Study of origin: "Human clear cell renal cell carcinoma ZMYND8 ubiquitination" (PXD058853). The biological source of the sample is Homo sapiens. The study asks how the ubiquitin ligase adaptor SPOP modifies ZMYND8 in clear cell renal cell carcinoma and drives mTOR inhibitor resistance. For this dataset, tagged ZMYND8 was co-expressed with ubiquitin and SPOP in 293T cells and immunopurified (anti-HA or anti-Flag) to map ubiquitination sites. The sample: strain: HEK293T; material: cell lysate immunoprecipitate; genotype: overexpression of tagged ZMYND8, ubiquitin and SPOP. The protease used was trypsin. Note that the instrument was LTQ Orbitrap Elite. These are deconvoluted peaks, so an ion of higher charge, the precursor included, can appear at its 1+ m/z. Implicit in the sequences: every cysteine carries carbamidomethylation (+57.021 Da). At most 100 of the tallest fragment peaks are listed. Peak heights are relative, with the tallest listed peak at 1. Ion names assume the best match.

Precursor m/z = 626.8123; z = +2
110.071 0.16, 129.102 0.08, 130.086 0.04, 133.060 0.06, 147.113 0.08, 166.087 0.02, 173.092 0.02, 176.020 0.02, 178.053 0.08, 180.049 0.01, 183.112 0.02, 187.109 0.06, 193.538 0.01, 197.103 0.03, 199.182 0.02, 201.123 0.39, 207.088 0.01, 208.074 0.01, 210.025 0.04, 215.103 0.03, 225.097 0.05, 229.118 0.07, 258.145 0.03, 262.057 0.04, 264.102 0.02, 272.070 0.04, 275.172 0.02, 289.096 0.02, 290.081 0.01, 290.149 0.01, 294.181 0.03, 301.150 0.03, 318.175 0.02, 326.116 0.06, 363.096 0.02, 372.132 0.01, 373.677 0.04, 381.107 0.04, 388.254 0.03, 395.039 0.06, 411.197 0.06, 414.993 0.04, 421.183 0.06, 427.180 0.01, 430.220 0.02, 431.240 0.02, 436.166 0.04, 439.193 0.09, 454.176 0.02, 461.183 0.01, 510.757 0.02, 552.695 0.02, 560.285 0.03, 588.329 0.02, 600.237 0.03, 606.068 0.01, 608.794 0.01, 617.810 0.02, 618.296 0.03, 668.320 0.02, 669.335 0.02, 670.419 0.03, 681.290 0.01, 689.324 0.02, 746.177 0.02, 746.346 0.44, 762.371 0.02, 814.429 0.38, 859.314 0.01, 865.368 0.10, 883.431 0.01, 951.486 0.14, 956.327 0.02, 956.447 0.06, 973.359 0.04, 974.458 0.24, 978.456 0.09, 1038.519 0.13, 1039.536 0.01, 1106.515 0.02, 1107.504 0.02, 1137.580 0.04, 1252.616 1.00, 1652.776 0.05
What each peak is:
- 147.113: y1 +K
- 275.172: y2 +Q
- 388.254: y3 +L
- 588.329: y5 +AE
- 814.429: y7 +PE
- 951.486: y8 +H
- 1038.519: y9 +S
- 1137.580: y10 +V
- 215.103: b2 +DV
- 439.193: b4 +SH
- 865.368: b8
- 978.456: b9 +L
- 1106.515: b10 +Q
- 129.102: y1-18
- 130.086: y1-17
- 258.145: y2-17
- 510.757: y9-18^2+
- 560.285: y10-18^2+
- 421.183: b4-18
- 187.109: a2
- 411.197: a4
- 617.810: precursor-18^2+
- 618.296: precursor-17^2+
- 1252.616: precursor
- 427.180: int. PEAE
- 668.320: int. PEAELQ
- 110.071: immonium H
Best candidate: DVSHPEAELQK
Conf.: very strong
Mods: none | Molecular formula: C53H85N15O20 | Calculated monoisotopic mass: 1251.6095 Da | Share of listed intensity explained: 52% | Backbone bonds with an ion: 8 of 10 | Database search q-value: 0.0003 | From protein: Putative GTP-binding protein 6 (GTPBP6, O43824) | Observed mass: 1251.610 Da | Order not shown by the fragments: P5-E6, A7-E8